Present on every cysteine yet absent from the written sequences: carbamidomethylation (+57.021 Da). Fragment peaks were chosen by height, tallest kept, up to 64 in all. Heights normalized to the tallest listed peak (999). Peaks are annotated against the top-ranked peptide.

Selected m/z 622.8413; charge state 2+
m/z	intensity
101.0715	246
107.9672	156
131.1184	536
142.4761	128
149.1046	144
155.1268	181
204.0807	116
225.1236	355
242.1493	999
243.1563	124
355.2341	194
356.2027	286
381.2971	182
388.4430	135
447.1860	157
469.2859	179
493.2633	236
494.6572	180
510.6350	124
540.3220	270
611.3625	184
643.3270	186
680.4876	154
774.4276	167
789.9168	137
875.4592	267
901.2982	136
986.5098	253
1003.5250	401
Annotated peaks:
ion	m/z
y1 +K[Label:13C(6)15N(2)]	155.1268
y3 +NS	356.2027
y4 +L	469.2859
y5 +A	540.3220
y6 +A	611.3625
y7 +Y	774.4276
y8 +T	875.4592
b2 +LQ	242.1493
b9	1003.5250
y9-H2O++	493.2633
b2-NH3	225.1236
imm. Q	101.0715
Best hit: LQQTYAALNSK[Label:13C(6)15N(2)]
Estimated confidence: very strong, 99%
Modified residues: a heavy SILAC label on K11
Elemental formula: C48[13C]6H89N13[15N]2O18
Precursor mass error: +2.3 ppm
Protein match: Ras GTPase-activating-like protein IQGAP1 (IQGAP1, P46940)
Protein's organism: Homo sapiens

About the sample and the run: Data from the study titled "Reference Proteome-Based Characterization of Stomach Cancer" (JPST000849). Sample origin: Homo sapiens. Cleaved with trypsin. These are HCD spectra acquired on Q Exactive.